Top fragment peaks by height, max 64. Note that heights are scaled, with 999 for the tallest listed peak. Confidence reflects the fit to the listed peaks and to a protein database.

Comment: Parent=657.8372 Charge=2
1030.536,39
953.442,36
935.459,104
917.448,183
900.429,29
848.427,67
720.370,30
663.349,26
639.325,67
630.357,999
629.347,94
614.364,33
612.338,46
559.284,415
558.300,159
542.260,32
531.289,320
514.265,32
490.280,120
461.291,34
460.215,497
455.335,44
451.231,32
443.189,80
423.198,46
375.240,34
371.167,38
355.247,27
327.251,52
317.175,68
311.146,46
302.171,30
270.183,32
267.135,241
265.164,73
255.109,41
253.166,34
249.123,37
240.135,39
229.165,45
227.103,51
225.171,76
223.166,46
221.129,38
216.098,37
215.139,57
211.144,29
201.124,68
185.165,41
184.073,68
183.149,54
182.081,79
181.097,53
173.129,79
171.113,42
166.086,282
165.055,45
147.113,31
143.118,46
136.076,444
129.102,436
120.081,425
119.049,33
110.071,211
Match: KVFSSNGQSITF
Certainty: 99%
Modifications: none
Molecular formula: C59H91N15O19
Error: -1.3 ppm
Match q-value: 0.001
Observed mass: 1313.660 Da
Residues the ladder does not order: K1-F3, S4-N6
Fragment ions: {"F immonium": 120.081, "y1": 166.086, "b2-NH3": 211.144, "y2-H2O": 249.123, "y2": 267.135, "SIT internal": 302.171, "b3": 375.240, "b5-H2O": 531.289, "b6": 663.349, "b7": 720.370, "b8": 848.427, "b9-H2O": 917.448, "b9": 935.459, "b10-H2O": 1030.536}

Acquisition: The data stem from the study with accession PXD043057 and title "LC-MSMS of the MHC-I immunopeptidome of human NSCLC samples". The sample derives from Homo sapiens. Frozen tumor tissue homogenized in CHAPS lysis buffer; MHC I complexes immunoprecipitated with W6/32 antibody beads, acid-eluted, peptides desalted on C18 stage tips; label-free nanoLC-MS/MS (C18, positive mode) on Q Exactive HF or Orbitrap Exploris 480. Sample conditions: material: lung tumor tissue; clinical group: non-small cell lung carcinoma; extract: MHC class I immunoprecipitation (W6/32), eluted peptides. Digestion enzyme: none used.